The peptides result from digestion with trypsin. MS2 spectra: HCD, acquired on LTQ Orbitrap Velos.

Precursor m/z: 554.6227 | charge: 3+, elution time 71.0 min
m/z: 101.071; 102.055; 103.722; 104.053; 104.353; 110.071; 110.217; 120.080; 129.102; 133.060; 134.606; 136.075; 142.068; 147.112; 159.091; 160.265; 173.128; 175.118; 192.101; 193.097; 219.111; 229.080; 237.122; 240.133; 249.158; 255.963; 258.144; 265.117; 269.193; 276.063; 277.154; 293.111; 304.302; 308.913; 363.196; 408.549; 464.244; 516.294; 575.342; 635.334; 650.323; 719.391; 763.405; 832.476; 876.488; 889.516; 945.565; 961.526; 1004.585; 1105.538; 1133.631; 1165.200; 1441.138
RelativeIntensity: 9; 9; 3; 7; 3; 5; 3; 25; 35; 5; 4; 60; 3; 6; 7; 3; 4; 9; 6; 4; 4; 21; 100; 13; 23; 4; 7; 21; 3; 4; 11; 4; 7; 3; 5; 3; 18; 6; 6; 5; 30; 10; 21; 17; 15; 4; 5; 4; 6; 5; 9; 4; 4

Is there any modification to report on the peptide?
No modification to report.

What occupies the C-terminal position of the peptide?
Arginine, symbol R.

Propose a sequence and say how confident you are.
TYTYEKLLWTTSR
Certainty: near certain, 99%

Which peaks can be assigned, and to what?
175.118: y(1); 363.196: y(3); 464.244: y(4); 650.323: y(5); 763.405: y(6); 876.488: y(7); 1004.585: y(8); 1133.631: y(9); 265.117: b(2); 237.122: a(2); 240.133: int. EK-H2O; 258.144: int. EK; 293.111: int. YE; 102.055: imm E; 136.075: imm Y; 159.091: imm W

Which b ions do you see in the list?
b2.